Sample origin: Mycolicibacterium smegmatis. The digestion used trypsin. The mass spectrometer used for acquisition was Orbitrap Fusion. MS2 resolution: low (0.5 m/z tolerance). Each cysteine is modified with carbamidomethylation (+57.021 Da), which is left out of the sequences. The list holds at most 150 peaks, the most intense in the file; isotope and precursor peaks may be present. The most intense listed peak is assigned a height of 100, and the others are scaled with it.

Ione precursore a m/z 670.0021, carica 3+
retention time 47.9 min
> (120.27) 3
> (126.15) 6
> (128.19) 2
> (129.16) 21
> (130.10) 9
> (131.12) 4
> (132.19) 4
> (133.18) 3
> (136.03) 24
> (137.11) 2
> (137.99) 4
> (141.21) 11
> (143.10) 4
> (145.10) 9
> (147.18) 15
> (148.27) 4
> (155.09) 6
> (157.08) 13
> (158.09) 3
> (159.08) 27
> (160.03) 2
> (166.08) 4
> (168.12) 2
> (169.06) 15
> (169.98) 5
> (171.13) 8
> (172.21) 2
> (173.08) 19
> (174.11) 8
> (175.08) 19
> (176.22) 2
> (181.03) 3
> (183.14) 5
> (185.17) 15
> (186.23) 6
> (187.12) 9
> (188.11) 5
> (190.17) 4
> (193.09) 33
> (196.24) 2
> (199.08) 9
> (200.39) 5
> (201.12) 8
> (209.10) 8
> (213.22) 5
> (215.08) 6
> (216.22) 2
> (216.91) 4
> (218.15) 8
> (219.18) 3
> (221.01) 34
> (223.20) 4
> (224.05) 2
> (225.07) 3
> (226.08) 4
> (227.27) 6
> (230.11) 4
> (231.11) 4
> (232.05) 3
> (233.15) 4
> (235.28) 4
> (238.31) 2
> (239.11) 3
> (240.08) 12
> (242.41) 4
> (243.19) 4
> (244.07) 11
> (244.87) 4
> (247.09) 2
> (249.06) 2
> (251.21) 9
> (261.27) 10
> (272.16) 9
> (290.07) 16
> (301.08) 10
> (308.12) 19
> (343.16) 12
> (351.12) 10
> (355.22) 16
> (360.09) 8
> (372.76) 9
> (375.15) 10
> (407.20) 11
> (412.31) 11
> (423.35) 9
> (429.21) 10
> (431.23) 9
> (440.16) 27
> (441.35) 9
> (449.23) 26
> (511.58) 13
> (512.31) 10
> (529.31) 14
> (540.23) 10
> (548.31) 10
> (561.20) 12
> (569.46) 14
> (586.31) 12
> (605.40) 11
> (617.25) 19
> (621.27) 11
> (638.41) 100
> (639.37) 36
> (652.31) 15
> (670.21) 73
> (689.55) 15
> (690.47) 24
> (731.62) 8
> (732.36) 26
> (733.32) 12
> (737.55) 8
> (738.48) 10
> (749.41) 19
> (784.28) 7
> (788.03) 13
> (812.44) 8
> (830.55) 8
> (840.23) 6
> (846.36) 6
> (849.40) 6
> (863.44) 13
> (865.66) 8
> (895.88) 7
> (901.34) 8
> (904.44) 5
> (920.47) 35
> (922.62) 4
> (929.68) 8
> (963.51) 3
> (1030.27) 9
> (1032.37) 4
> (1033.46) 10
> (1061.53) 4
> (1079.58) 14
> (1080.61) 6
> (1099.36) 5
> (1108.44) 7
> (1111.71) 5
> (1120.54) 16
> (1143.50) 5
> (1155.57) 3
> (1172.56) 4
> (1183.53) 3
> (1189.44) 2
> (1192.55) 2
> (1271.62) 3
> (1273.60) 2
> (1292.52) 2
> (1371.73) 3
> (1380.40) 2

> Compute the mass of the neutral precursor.
Multiplying (m/z − 1.00728) by 3 gives a neutral mass of 2006.984 Da.

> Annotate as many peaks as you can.
175.08 -> y1 | 343.16 -> y3 | 440.16 -> y4 | 221.01 -> y4++ | 638.41 -> y6 | 737.55 -> y7 | 922.62 -> y9 | 1108.44 -> y11 | 213.22 -> b2 | 407.20 -> b4 | 732.36 -> b7 | 1143.50 -> b12 | 1271.62 -> b13 | 157.08 -> y1-H2O | 621.27 -> y6-NH3 | 185.17 -> a2 | 441.35 -> y4 iso1 | 639.37 -> y6 iso1 | 733.32 -> b7 iso1

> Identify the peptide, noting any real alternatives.
DPHGDPIPAADGQVPTPPAR
Estimated confidence: 99%

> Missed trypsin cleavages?
No missed cleavages.

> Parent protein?
Manganese transport regulator (sirR, I7G0F8), residues 133 to 152.

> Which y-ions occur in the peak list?
y1, y3, y4, y6, y7, y9 and y11.

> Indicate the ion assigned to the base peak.
The identity of the m/z 638.41 peak is y6: the last 6 residues (PTPPAR), charge 1+.